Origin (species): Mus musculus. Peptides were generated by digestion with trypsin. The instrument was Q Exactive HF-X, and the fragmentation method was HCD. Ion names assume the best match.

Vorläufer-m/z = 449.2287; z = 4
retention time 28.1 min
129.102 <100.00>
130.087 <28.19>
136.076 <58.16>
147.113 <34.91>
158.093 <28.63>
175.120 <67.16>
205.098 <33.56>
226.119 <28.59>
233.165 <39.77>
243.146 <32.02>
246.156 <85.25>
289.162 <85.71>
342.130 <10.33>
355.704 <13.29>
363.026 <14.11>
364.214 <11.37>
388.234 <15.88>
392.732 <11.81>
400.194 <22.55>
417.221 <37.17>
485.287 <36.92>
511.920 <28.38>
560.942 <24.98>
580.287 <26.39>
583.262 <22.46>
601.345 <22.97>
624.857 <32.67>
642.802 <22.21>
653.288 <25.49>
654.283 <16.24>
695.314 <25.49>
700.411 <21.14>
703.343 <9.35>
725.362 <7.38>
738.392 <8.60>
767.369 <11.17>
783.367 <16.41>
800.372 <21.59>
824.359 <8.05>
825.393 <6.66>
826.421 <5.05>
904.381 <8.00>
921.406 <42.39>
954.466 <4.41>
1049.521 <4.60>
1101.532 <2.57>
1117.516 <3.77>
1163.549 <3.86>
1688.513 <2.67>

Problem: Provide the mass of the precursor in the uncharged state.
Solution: 1792.886 Da, calculated as (m/z − 1.00728) × 4.

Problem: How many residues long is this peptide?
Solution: Residues: 16.

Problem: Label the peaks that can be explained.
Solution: 175.120 (y1) | 289.162 (y3) | 417.221 (y4) | 580.287 (y5) | 695.314 (y6) | 824.359 (y7) | 921.406 (y8) | 1163.549 (y10) | 703.343 (y12²⁺) | 767.369 (y14²⁺) | 511.920 (y14³⁺) | 560.942 (y15³⁺) | 158.093 (y1-NH3) | 400.194 (y4-NH3) | 904.381 (y8-NH3) | 243.146 (b2-H2O) | 233.165 (a2) | 205.098 (int. FG) | 342.130 (int. PED) | 485.287 (int. NKNK) | 136.076 (imm Y)

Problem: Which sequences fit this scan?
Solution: {"IFGANKNKPEDYQGGR": 0.99}

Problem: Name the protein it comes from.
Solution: Protein disulfide-isomerase A6 (Pdia6, Q922R8), residues 103 to 118.

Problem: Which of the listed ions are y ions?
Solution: y1, y3, y4, y5, y6, y7, y8, y10, y12, y14 and y15.